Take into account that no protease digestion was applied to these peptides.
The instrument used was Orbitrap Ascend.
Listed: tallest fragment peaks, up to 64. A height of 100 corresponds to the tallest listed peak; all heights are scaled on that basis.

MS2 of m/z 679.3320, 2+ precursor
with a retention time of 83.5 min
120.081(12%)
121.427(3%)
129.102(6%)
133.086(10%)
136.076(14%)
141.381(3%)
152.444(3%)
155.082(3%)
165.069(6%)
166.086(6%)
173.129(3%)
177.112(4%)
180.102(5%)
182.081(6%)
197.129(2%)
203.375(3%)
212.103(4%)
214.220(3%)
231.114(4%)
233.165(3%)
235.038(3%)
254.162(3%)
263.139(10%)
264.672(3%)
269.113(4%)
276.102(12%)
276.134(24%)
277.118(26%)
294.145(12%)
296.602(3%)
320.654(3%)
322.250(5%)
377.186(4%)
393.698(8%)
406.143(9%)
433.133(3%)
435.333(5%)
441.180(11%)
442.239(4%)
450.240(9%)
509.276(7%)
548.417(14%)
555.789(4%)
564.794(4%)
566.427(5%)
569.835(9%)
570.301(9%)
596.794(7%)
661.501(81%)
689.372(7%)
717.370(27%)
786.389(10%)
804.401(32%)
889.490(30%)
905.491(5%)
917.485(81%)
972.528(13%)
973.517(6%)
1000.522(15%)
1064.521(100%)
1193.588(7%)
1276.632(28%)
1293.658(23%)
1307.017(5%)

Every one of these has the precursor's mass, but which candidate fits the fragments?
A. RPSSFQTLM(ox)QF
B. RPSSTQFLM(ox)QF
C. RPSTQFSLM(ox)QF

RPSTQFSLM(ox)QF, candidate C. Count the b and y ions that match: 8 for A, 8 for B and 11 for C.

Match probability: 0.99
Matched peaks:
mz,ion
1064.521,b9
917.485,b8
804.401,b7
889.490,a8
717.370,b6
277.118,y2-NH3
276.134,y2-H2O
1000.522,b9-CH4SO
276.102,internal M(ox)Q
294.145,y2
120.081,Imm-F
441.180,y3
786.389,b7-H2O
570.301,b5
450.240,b8-H2O(2+)
393.698,b7-H2O(2+)
689.372,a6
596.794,b10(2+)
166.086,y1
442.239,b4
254.162,b2